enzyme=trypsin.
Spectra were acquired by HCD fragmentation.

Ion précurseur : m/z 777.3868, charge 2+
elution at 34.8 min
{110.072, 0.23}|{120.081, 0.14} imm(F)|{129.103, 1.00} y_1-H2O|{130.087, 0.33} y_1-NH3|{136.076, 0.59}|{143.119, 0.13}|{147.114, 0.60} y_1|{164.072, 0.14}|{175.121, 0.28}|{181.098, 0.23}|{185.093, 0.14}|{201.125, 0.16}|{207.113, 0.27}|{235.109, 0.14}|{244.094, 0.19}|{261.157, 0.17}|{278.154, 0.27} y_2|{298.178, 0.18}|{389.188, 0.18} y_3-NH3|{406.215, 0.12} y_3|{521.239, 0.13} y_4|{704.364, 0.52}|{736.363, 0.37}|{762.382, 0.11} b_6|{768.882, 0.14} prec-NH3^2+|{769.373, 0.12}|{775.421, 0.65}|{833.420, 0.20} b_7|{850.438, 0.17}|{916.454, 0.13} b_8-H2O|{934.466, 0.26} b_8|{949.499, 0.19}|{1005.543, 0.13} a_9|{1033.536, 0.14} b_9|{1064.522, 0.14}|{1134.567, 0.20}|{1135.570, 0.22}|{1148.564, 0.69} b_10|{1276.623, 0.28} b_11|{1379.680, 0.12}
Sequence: RFEELSATVDQMK (very high)
Chemical formula: C66H108N18O23S; Precursor error: +2.3 ppm; Matched intensity: 47%; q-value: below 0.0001; Neutral mass: 1552.759 Da; Stretches of unproven order: R1-S6